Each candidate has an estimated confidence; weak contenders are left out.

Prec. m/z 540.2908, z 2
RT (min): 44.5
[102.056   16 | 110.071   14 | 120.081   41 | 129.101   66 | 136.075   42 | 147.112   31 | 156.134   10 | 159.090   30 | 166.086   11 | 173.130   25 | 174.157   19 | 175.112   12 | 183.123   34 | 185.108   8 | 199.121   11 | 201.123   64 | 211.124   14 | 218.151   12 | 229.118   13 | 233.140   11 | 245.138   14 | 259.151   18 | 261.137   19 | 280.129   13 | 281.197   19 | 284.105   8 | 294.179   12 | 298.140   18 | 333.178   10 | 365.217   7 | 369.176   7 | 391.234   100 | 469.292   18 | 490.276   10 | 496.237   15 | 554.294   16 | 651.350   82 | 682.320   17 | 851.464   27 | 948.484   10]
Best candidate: EVSIPYPFK (very strong)
Modified residues: none; Elemental formula: C53H78N10O14; Bond coverage: 6 of 8; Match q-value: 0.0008; Measured neutral mass: 1078.567 Da; Stretches of unproven order: E1-V2, S3-I4
Assigned peaks:
y3	391.234
y5	651.350
y1-18	129.101
a2	201.123
immonium Y	136.075
immonium F	120.081
y1	147.112
y7	851.464
b3-18	298.140
y4	554.294
a1	102.056
b2	229.118
y2	294.179

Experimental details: The digestion used trypsin.